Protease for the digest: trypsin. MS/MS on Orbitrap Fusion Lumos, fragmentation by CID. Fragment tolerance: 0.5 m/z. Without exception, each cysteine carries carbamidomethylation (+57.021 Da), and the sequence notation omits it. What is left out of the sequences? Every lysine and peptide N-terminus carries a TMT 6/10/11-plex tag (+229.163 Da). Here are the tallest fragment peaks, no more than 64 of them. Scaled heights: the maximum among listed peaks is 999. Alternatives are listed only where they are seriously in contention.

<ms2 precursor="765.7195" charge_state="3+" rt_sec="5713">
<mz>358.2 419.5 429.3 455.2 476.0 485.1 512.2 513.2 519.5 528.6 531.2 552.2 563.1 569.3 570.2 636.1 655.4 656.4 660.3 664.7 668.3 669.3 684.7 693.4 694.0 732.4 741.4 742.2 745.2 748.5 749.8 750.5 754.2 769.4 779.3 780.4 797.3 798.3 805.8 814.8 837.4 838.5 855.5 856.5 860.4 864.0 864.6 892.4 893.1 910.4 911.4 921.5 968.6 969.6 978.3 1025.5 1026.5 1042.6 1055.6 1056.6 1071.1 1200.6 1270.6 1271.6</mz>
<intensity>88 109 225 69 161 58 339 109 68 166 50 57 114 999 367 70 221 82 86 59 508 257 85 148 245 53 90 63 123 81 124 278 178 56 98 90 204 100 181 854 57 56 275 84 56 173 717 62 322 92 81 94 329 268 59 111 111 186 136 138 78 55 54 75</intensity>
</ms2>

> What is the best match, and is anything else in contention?
QAPELSLSSQDLEVGGNQGH
Est. probability: 99%

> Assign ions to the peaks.
y6 at 569.3, b13++ at 814.8, y7 at 668.3, y6 M+1 at 570.2, y5 at 512.2, b7 at 968.6, b6 at 855.5, y7 M+1 at 669.3, b2 at 429.3, b4 or y13-H2O++ at 655.4, y8 at 797.3, b14++ at 864.0, b11++ at 693.4, b8 at 1055.6, y10 at 1025.5, y8 M+1 at 798.3, y8-H2O at 779.3, b16++ at 921.5, y9 at 910.4, b1 at 358.2, b6 M+1 at 856.5, b10++ at 636.1, y4 at 455.2, b17++ at 978.3, y6-NH3 at 552.2, b6-H2O at 837.4, b10 at 1270.6